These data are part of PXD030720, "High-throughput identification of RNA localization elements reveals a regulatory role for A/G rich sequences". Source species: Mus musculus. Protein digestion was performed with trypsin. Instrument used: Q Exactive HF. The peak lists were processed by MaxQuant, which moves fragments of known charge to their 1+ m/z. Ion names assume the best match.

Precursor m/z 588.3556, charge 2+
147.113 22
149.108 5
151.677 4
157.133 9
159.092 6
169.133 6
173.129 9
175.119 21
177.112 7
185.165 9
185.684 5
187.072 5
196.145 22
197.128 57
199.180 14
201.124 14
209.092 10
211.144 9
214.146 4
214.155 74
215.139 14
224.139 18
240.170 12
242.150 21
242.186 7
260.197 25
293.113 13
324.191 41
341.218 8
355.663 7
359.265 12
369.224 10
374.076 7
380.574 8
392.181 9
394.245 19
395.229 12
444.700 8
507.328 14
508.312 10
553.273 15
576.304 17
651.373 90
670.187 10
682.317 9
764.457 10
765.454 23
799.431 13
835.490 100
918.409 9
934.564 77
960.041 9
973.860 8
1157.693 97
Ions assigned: 147.113 [y1] | 260.197 [y2] | 359.265 [y3] | 651.373 [y5] | 764.457 [y6] | 835.490 [y7] | 934.564 [y8] | 242.150 [b2] | 341.218 [b3] | 242.186 [y2-H2O] | 224.139 [b2-H2O] | 324.191 [b3-NH3] | 394.245 [b4-H2O] | 395.229 [b4-NH3] | 507.328 [b5-H2O] | 508.312 [b5-NH3] | 799.431 [b7-H2O] | 214.155 [a2] | 293.113 [int YE] | 392.181 [int YEV]
Best match: QLVAIYEVLK
Confidence in the match: 99%
Modified residues: none; Calculated mass: 1174.6962 Da; Error: +0.4 ppm; Share of listed intensity explained: 55%; Cleavages seen: 7 of 9; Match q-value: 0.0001; Protein match: DnaJ homolog subfamily C member 1 (Dnajc1, Q61712); Organism: Mus musculus; Precursor neutral mass: 1174.697 Da